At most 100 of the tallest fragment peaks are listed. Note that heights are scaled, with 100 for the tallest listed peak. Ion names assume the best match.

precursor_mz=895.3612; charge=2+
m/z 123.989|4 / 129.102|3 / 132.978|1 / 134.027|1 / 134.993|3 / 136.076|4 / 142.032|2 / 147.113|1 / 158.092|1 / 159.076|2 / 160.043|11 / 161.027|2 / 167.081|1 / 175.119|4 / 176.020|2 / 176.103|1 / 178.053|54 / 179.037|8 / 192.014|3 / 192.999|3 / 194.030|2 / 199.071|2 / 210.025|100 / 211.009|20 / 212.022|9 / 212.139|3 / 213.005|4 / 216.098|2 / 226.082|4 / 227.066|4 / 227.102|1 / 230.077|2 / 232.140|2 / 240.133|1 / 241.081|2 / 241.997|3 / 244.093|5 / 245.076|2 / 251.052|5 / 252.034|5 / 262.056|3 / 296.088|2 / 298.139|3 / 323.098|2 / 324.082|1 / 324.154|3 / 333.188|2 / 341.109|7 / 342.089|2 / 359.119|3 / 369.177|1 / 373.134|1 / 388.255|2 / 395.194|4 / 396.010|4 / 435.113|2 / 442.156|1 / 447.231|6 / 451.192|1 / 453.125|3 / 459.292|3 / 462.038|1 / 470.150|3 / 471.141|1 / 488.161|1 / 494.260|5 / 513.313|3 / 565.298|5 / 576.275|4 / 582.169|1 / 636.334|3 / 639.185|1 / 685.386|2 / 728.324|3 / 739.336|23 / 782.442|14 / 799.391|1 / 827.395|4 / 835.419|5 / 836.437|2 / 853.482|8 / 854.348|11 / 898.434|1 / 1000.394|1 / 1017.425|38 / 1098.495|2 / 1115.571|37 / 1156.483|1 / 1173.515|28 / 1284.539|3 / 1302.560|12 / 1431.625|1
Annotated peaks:
175.119 y1 +R
232.140 y2 +G
333.188 y3 +T
447.231 y4 +N
576.275 y5 +E
739.336 y6 +Y
1017.425 y8 +YD
1173.515 y10 +GV
1302.560 y11 +E
245.076 b2 +ED
359.119 b3 +N
488.161 b4 +E
158.092 y1-NH3
1000.394 y8-NH3
1156.483 y10-NH3
1284.539 y11-H2O
227.066 b2-H2O
341.109 b3-H2O
342.089 b3-NH3
470.150 b4-H2O
373.134 internal NEE
136.076 imm Y
Candidate peptides:
- EDNEEGVYDYENTGR (firm, 99%)
PTMs: none
Elemental formula: C73H104N20O33
Theoretical neutral mass: 1788.7075 Da
Mass error: +0.2 ppm
Matched intensity: 26%
Bonds covered: 11 of 14
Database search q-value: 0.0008
From protein: Filaggrin (FLG, P20930)
Protein's organism: Homo sapiens
Order not shown by the fragments: E1-D2, G6-V7, Y8-D9

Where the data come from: The origin of the sample is Homo sapiens. Experimental condition: material: eccrine sweat; clinical group: healthy. The proteins had been digested by trypsin. What were the spectra measured on? Q Exactive Plus. Where isotope peaks gave a fragment's charge, it was converted to its singly charged m/z.